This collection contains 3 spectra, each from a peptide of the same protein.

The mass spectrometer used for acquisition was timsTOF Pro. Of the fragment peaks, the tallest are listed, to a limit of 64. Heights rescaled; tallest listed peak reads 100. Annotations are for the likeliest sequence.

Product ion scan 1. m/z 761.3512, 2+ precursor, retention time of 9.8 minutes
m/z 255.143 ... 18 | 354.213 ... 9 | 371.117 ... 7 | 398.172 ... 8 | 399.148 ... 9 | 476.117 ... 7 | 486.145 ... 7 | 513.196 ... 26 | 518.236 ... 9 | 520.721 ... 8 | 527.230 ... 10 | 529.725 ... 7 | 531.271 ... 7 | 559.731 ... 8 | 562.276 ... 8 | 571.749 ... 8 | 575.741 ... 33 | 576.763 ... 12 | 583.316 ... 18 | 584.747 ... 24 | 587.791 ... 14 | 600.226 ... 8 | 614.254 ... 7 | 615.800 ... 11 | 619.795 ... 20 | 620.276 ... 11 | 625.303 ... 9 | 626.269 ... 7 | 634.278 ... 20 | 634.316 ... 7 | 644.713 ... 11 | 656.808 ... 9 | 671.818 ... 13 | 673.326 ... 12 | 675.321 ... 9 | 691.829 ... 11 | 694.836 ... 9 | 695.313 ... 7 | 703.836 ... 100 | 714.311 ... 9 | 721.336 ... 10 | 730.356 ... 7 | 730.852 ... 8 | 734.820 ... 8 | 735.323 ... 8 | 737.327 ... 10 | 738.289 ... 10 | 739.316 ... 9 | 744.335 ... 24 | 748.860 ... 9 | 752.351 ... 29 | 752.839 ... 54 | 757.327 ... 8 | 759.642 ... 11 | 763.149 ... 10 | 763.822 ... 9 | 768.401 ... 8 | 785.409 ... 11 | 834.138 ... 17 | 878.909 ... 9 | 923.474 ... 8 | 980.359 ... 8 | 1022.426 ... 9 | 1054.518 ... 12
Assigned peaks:
255.143: y2
354.213: y3
583.316: y5
785.409: y7
562.276: y10++
619.795: y11++
703.836: y13++
399.148: b4
513.196: b5
600.226: b6
520.721: b10++
584.747: b11++
634.278: b12++
768.401: y7-NH3
694.836: y13-H2O++
695.313: y13-NH3++
1022.426: b10-H2O
575.741: b11-H2O++
752.351: precursor-H2O++
752.839: precursor-NH3++
Sequence: DPADNSHTTTQVVH, 99%

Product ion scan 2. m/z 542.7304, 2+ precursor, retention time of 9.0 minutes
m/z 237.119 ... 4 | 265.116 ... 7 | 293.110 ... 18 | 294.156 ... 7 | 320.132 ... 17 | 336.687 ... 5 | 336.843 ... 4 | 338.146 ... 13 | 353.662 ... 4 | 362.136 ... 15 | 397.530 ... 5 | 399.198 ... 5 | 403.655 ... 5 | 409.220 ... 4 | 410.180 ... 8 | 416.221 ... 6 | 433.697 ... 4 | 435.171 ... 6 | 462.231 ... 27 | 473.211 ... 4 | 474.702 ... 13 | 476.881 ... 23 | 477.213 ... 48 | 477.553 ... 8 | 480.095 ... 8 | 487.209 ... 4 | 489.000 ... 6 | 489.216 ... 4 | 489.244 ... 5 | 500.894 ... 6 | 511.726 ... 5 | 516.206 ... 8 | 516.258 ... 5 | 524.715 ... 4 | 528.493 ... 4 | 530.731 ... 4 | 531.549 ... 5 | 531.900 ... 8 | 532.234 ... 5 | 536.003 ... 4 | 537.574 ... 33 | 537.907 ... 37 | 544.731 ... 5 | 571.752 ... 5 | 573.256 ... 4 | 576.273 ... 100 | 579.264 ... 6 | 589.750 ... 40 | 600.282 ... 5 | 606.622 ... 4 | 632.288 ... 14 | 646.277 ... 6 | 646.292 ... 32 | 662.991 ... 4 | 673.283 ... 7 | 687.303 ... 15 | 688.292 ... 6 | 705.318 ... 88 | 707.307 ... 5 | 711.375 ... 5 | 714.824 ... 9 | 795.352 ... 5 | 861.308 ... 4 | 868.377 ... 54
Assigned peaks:
462.231: y4
576.273: y5
705.318: y6
868.377: y7
687.303: y6-H2O
688.292: y6-NH3
362.136: b3-H2O
Sequence: DTYENARES, 99%

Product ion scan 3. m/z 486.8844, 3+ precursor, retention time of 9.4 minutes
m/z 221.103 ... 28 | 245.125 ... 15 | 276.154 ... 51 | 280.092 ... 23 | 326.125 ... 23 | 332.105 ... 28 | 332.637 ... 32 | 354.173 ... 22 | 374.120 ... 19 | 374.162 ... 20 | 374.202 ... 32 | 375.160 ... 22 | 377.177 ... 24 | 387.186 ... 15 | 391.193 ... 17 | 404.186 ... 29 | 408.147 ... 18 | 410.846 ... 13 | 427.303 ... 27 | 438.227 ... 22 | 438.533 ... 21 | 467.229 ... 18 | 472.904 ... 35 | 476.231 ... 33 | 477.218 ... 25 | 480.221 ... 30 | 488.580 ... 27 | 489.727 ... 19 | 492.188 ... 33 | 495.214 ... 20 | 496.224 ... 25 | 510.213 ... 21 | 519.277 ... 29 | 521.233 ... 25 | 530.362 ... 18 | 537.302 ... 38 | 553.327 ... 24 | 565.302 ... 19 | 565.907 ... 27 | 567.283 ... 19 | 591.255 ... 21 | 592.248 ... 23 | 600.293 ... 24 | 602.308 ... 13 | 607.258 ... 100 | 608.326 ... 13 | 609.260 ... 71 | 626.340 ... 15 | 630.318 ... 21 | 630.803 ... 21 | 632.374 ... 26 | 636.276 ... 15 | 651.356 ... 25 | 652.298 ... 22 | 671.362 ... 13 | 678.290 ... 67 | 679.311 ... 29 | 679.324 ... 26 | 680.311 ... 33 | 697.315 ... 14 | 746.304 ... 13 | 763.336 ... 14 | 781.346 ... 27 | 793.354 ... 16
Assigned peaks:
276.154: y2
607.258: y5
678.290: y6
495.214: b4
609.260: b5
680.311: b6
781.346: b7
592.248: b11++
387.186: y3-H2O
591.255: b5-H2O
763.336: b7-H2O
652.298: a6
374.120: internal-DEE
480.221: internal-HDLN
Sequence: EHDLNATASDEEK, 99%

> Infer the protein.
Late embryogenesis abundant protein At3g53040-like (LOC101494467, A0A1S2Y0W2, Cicer arietinum).

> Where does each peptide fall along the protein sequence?
EHDLNATASDEEK (19-31), DTYENARES (44-52), DPADNSHTTTQVVH (58-71).

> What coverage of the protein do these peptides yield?
The protein has 285 residues and they cover 36 of them (13%).